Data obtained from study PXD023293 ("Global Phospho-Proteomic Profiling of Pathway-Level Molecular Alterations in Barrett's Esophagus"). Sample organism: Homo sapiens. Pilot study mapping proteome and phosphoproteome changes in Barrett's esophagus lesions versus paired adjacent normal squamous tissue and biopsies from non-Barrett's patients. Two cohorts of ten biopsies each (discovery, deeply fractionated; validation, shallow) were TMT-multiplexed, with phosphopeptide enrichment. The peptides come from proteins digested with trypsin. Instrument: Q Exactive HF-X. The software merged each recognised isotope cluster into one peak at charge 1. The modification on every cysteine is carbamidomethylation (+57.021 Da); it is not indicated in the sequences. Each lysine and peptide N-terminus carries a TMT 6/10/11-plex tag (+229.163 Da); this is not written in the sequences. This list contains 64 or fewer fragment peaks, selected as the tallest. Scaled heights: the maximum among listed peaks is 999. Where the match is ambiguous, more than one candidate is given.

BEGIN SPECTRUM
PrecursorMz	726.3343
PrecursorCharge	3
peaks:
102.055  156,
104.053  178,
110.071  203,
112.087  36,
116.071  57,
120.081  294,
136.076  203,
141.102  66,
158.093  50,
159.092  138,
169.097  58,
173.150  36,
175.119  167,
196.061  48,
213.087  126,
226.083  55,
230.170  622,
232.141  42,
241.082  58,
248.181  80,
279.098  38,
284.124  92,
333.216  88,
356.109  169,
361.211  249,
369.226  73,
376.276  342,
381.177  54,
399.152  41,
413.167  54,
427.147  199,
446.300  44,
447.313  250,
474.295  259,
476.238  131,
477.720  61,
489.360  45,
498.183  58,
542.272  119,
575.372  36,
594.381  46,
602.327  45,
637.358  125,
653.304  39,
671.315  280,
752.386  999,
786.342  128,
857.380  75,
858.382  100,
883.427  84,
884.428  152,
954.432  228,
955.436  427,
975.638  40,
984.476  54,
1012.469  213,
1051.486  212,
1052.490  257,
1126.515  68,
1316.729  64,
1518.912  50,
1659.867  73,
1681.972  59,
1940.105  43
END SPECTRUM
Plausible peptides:
#1 MLYDMENPPADEYFGR | confident, 99%
Chemical formula: C94[13C]4H142N21[15N]O30S2; Calculated monoisotopic mass: 2175.9808 Da; Mass error: +0.1 ppm; Share of listed intensity explained: 64%; Bond coverage: 14 of 15; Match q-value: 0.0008; Protein: Lipoma-preferred partner (LPP, Q93052); Protein positions: 400-415; Neutral mass: 2175.981 Da; Order not shown by the fragments: Y13-F14
Matched peaks: 752.386 -> b4, 230.170 -> cleaved tag, 120.081 -> immonium F, 671.315 -> y5, 474.295 -> b2, 1052.490 -> y9 isotope, 361.211 -> b1, 954.432 -> y8, 1012.469 -> b6, 1051.486 -> y9, 136.076 -> immonium Y, 104.053 -> immonium M, 175.119 -> y1, 102.055 -> immonium E, 786.342 -> y6, 637.358 -> b3, 542.272 -> y4, 284.124 -> int. PAD, 333.216 -> a1, 883.427 -> b5, 857.380 -> y7, 1126.515 -> b7, 141.102 -> int. PA-CO, 477.720 -> y8++, 169.097 -> int. PA, 413.167 -> int. PADE, 381.177 -> int. PPAD, 984.476 -> a6, 158.093 -> y1-NH3, 446.300 -> a2, 232.141 -> y2, 653.304 -> y5-H2O, 279.098 -> int. YD, 112.087 -> immonium R-NH3